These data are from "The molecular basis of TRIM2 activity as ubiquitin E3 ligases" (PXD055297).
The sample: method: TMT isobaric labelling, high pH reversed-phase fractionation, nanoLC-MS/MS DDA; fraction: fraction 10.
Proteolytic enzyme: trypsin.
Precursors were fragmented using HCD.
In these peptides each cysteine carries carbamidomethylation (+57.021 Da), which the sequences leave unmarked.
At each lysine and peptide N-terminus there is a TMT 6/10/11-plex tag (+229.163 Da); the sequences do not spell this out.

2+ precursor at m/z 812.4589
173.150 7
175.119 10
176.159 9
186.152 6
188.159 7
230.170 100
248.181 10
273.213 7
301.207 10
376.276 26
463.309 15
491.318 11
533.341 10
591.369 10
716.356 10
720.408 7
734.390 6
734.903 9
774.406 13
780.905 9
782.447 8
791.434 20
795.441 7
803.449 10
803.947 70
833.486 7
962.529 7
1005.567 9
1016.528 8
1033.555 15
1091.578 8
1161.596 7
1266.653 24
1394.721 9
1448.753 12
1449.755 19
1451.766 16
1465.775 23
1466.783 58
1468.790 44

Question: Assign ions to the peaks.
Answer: whole tag 230.170, y1 376.276, y2 463.309, b2 533.341, y3 591.369, y4 720.408, b4-NH3 774.406, b4 791.434, precursor-H2O(2+) 803.449, precursor-NH3(2+) 803.947, y5 833.486, y6 962.529, b6-NH3 1016.528, b6 1033.555, y7 1091.578, b7 1161.596

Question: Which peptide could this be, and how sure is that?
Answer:
#1 FREELEQSK: 99%

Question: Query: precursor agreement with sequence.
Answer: A theoretical m/z of 812.4590 puts the error at -0.1 ppm.

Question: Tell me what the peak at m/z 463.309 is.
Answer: The peak at m/z 463.309 comes from y2, that is, the last 2 residues (SK), charge 1+.

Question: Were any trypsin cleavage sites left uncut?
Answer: Count: 1. Location: after R2.